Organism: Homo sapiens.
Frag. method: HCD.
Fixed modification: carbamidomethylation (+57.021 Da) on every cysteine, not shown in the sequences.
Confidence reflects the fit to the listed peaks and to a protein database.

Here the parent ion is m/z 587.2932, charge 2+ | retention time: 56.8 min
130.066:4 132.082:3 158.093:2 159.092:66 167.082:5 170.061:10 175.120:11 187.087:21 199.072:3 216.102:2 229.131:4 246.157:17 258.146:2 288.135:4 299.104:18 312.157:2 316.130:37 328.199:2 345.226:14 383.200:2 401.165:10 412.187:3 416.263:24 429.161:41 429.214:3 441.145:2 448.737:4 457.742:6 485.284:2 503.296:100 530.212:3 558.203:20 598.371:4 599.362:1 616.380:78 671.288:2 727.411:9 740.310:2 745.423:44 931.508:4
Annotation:
m/z 175.120: y(1) +R
m/z 246.157: y(2) +A
m/z 345.226: y(3) +V
m/z 416.263: y(4) +A
m/z 503.296: y(5) +S
m/z 616.380: y(6) +L
m/z 745.423: y(7) +E
m/z 931.508: y(8) +W
m/z 429.161: b(3) +[Gln->pyro-Glu]-QMW
m/z 558.203: b(4) +E
m/z 671.288: b(5) +L
m/z 158.093: y(1)-NH3
m/z 229.131: y(2)-NH3
m/z 328.199: y(3)-NH3
m/z 485.284: y(5)-H2O
m/z 598.371: y(6)-H2O
m/z 727.411: y(7)-H2O
m/z 457.742: y(8)-NH3^2
m/z 740.310: b(6)-H2O
m/z 401.165: a(3)
m/z 530.212: a(4)
m/z 258.146: internal SAV
m/z 288.135: internal WE-CO
m/z 316.130: internal WE
m/z 429.214: internal WEL
m/z 159.092: immonium W
Proposed peptide: [Gln->pyro-Glu]-QMWELSAVAR
Posterior probability: 99%
Modifications: cyclisation to pyroglutamate on the N-terminus
Protein: Annexin A6 (ANXA6, P08133)
Protein's organism: Homo sapiens
Observed mass: 1172.572 Da
Order taken from the database: Q1-M2